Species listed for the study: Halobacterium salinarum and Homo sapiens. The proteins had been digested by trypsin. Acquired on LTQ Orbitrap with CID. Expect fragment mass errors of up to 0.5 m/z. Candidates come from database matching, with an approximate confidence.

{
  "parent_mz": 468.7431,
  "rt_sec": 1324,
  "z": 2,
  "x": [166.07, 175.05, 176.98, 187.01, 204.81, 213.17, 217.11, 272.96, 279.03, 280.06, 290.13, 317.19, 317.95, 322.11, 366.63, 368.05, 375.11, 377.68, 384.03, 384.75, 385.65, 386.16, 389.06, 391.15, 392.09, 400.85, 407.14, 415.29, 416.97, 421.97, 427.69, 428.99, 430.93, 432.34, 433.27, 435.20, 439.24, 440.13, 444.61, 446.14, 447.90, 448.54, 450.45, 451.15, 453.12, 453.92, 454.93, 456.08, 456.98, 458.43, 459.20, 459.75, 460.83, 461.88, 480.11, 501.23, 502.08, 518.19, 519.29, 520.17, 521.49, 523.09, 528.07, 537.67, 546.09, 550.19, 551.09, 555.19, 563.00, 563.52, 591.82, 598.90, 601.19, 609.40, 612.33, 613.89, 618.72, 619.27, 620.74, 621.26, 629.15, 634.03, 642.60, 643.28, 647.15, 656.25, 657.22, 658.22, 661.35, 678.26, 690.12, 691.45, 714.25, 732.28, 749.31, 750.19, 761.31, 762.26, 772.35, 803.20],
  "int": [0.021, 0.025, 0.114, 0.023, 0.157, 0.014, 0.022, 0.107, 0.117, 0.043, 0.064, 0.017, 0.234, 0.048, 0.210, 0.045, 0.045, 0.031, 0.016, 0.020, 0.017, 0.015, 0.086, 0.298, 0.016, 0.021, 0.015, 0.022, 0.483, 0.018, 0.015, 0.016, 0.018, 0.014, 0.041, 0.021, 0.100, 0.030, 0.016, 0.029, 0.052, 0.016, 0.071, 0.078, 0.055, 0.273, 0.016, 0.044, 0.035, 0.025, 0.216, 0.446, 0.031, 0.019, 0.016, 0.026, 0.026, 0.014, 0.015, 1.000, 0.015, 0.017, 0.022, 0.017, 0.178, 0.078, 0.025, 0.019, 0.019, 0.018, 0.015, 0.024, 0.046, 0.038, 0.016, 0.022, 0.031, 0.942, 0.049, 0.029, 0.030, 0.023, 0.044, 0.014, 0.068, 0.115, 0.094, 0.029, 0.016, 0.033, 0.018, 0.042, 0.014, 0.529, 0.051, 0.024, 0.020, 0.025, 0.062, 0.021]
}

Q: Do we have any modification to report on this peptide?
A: Negative.

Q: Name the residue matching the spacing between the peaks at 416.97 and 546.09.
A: Gap of 129.12 observed, consistent with residue mass 129.04 for glutamate (E).

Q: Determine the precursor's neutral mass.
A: Taking the proton mass 1.00728 off the m/z and then multiplying by 2 gives 935.472 Da.

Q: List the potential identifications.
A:
  GFLVETDR, 99%

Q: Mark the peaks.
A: 175.05 -> y1, 391.15 -> y3, 520.17 -> y4, 619.27 -> y5, 732.28 -> y6, 366.63 -> y6(2+), 204.81 -> b2, 317.95 -> b3, 416.97 -> b4, 546.09 -> b5, 647.15 -> b6, 762.26 -> b7, 272.96 -> y2-NH3, 601.19 -> y5-H2O, 187.01 -> b2-H2O, 528.07 -> b5-H2O, 629.15 -> b6-H2O, 176.98 -> a2, 389.06 -> a4, 459.75 -> precursor-H2O(2+), 392.09 -> y3 M+1

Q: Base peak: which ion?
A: mz=520.17; ion=y4; description=the last 4 residues (ETDR), charge 1+

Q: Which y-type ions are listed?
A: y1, y3, y4, y5 and y6.

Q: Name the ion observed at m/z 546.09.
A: That's b5 at m/z 546.09, in other words the first 5 residues (GFLVE), charge 1+.